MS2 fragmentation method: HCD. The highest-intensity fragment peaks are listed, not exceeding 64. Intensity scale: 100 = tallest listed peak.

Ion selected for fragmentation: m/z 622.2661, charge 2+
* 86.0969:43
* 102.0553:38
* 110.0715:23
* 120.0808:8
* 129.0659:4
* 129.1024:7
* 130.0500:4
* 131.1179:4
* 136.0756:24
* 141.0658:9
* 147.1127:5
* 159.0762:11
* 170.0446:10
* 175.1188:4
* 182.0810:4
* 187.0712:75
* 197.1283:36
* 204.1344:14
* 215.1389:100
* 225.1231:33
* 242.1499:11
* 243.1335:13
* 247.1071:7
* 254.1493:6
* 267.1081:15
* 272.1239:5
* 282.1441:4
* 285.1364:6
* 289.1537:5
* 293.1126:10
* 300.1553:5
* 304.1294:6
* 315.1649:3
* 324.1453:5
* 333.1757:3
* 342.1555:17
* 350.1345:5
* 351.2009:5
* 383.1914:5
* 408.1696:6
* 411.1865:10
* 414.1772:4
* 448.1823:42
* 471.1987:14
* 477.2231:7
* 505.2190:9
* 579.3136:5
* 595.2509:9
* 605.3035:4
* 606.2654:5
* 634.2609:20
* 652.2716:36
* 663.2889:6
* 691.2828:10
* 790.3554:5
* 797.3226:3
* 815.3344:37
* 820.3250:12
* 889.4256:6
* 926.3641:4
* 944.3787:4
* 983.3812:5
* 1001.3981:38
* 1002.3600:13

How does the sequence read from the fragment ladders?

A precursor at m/z 622.2661 with charge 2+ means a neutral mass of 1242.518 Da.

y ions read from the C-terminal end; the starting point is water plus a proton (19.018):
y1 182.0810: +163.0632 = Y
y3 448.1823: +266.1013 = a gap (could be E + H, in either order)
y4 595.2509: +147.0686 = F
y5 652.2716: +57.0207 = G
y6 815.3344: +163.0628 = Y
y7 944.3787: +129.0443 = E
y8 1001.3981: +57.0194 = G
Taking the last y ion from MH+ leaves 242.13 = a gap (could be E + L/I, or K + N, in either order)

b ladder (N-terminus first), start = proton (1.007):
b2 243.1335: +242.1262 = a gap (could be E + L/I, or K + N, in either order)
b3 300.1553: +57.0218 = G

These steps get as far as [242.1262]GEYGF[266.1013]Y, leaving the gaps open.

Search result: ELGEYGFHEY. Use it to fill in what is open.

- EL: calculated 242.127, observed 242.1262
- HE: calculated 266.102, observed 266.1013
The peptide's calculated mass is 1242.519 Da.

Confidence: firm, 99%
Assigned peaks:
* 86.10 = L/I immonium
* 102.06 = a1
* 110.07 = H immonium
* 120.08 = F immonium
* 136.08 = Y immonium
* 159.08 = int GE-CO
* 182.08 = y1
* 187.07 = int GE
* 215.14 = a2
* 225.12 = b2-H2O
* 243.13 = b2
* 267.11 = int HE
* 282.14 = b3-H2O
* 285.14 = int FH
* 293.11 = y2-H2O
* 300.16 = b3
* 342.16 = int GFH
* 350.13 = int GEY
* 408.17 = y6++
* 411.19 = b4-H2O
* 414.18 = int FHE
* 448.18 = y3
* 471.20 = int GFHE
* 505.22 = int YGFH
* 595.25 = y4
* 634.26 = y5-H2O
* 652.27 = y5
* 797.32 = y6-H2O
* 815.33 = y6
* 926.36 = y7-H2O
* 944.38 = y7
* 983.38 = y8-H2O
* 1001.40 = y8